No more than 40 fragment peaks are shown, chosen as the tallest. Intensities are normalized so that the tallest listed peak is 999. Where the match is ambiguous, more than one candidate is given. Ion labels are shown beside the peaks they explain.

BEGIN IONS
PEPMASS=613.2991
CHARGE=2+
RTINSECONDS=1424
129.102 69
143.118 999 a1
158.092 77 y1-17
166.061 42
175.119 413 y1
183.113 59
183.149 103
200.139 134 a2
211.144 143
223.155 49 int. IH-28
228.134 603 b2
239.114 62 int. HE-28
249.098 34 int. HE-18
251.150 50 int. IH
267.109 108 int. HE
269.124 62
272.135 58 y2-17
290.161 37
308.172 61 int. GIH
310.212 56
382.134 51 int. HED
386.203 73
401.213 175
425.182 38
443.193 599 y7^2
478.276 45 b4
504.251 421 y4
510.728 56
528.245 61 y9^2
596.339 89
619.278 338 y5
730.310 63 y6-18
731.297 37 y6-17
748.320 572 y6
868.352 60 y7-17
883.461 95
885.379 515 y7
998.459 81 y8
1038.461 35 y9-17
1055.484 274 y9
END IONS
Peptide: (cam)-LGIHEDSQNR
Posterior probability: 90%
Also possible: none close
Precursor mass error: -0.9 ppm; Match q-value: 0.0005; Order not fixed by the main ion series: S7-N9

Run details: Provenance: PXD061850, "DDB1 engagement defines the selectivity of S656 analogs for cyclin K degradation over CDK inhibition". The material is from Homo sapiens. Digestion protease: trypsin. The instrument was Q Exactive HF, and the fragmentation method was HCD.